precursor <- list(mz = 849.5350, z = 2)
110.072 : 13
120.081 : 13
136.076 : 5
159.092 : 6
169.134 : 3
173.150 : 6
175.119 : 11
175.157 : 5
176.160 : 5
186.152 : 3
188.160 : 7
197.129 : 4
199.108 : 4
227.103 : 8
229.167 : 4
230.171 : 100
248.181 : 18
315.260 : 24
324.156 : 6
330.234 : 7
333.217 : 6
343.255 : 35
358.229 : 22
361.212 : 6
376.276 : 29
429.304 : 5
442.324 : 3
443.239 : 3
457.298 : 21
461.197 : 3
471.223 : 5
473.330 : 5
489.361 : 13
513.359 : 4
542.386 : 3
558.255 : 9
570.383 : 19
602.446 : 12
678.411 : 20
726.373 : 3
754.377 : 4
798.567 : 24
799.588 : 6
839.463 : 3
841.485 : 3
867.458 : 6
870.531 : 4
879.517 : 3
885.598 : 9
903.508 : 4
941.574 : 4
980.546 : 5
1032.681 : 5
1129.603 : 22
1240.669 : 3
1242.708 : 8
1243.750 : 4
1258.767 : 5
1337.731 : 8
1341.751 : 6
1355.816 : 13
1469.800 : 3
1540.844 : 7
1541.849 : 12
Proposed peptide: [+229.1629]-LPPEFSPVIIK[+229.1629]
Probability correct: 99%
Competing matches: none
Elemental formula: C77[13C]8H138N14[15N]2O19 | Precursor error: +1.2 ppm | Cleavages seen: 7 of 10 | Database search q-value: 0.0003 | Organism: Homo sapiens | Measured neutral mass: 1697.055 Da | Residues whose order the peaks leave open: P3-F5, P7-V8
Annotated peaks: 230.171 = intact tag | 343.255 = b1 | 376.276 = y1 | 798.567 = y5 | 315.260 = a1 | 678.411 = y10²⁺ | 120.081 = imm F | 1355.816 = y10 | 489.361 = y2 | 602.446 = y3 | 885.598 = y6 | 558.255 = int. PPEFS | 324.156 = int. PPE | 1258.767 = y9 | 471.223 = int. PPEF
Another precursor seems to contribute: [+229.1629]-QVIPETLLSWQR [z=2] - 175.119 = y1 | 457.298 = b2 | 570.383 = b3 | 903.508 = y7 | 1129.603 = y9 | 1341.751 = y11

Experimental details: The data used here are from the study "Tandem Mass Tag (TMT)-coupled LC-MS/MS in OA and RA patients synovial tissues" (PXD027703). The sample was taken from Homo sapiens. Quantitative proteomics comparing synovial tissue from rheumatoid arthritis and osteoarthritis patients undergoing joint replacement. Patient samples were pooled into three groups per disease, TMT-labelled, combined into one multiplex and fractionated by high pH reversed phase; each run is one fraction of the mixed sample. Recorded for this sample: run type: fraction series; material: synovial tissue; mixed groups: rheumatoid arthritis pools and osteoarthritis pools; extract: high pH reversed-phase peptide fraction. Peptides were produced with trypsin as the protease. The fragmentation method was HCD, and the measurements were made on Q Exactive.